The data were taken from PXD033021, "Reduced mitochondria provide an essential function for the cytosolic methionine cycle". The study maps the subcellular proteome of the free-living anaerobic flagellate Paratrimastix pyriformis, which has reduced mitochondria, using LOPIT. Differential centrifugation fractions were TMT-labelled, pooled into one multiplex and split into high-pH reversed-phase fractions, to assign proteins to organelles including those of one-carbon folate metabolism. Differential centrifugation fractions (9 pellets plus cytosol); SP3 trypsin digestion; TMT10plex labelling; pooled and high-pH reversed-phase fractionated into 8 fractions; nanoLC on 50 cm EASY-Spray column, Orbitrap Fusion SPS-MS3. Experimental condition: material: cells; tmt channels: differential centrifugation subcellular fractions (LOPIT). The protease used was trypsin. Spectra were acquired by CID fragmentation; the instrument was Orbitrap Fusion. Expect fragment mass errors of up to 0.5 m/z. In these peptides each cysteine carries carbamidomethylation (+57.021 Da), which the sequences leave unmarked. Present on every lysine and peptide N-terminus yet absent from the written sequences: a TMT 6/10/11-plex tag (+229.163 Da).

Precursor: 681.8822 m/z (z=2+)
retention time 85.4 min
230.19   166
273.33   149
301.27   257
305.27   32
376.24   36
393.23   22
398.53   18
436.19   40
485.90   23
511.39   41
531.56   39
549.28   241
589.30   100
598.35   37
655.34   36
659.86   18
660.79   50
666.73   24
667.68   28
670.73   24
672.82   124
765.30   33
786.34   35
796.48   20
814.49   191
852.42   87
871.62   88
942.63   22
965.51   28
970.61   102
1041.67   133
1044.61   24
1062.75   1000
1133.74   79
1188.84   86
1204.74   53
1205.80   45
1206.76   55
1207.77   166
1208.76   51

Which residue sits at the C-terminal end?
R, that is, arginine.

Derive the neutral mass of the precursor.
1361.750 Da [(m/z − 1.00728) × 2].

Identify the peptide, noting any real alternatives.
APLSSEGVAFR (confidence 0.99)

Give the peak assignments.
{"a1": 273.33, "b1": 301.27, "y2-17": 305.27, "y3-17": 376.24, "y3": 393.23, "b3": 511.39, "y5": 549.28, "b4": 598.35, "parent-18^2": 672.82, "y7": 765.30, "b6-18": 796.48, "b6": 814.49, "y8": 852.42, "b7": 871.62, "a8": 942.63, "y9": 965.51, "b8": 970.61, "b9": 1041.67, "y10-18": 1044.61, "y10": 1062.75, "b10": 1188.84}